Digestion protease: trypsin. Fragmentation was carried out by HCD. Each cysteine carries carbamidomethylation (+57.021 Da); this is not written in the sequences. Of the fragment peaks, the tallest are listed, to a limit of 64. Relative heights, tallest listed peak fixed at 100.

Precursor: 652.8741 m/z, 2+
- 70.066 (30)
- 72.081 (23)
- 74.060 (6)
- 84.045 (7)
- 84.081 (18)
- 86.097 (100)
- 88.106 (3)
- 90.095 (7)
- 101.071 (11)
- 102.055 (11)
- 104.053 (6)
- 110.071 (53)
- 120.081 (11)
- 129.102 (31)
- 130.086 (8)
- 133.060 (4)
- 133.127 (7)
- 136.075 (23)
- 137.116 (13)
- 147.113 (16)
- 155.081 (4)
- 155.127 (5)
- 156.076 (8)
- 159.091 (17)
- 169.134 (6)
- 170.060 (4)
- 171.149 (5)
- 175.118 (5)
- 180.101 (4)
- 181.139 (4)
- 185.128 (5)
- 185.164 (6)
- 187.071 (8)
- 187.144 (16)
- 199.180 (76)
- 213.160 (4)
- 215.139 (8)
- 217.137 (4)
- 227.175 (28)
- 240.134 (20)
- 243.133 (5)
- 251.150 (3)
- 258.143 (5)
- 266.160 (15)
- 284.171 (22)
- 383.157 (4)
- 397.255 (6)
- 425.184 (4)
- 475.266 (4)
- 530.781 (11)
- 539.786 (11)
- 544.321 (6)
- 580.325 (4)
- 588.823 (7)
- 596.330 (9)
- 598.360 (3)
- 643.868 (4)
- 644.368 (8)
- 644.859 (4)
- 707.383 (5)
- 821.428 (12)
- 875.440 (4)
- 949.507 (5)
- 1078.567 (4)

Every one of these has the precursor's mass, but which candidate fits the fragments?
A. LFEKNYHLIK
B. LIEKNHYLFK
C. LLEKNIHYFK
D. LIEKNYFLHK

Candidate D: LIEKNYFLHK. Compare the matched b and y ions: 2 for A, 10 for B, 10 for C and 12 for D.

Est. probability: 99%
Ion assignments:
84.045: immonium E-H2O
84.081: immonium K-NH3
86.097: immonium L/I
102.055: immonium E
110.071: immonium H
120.081: immonium F
129.102: y1-H2O
130.086: y1-NH3
136.075: immonium Y
147.113: y1
199.180: a2
215.139: internal IE-CO
227.175: b2
240.134: internal EK-H2O
243.133: internal IE
251.150: internal LH
258.143: internal EK
266.160: y2-H2O
284.171: y2
397.255: y3
425.184: internal NYF
475.266: y7 2+
530.781: y8-H2O 2+
539.786: y8 2+
544.321: y4
596.330: y9 2+
598.360: b5
643.868: parent-H2O 2+
707.383: y5
821.428: y6
1078.567: y8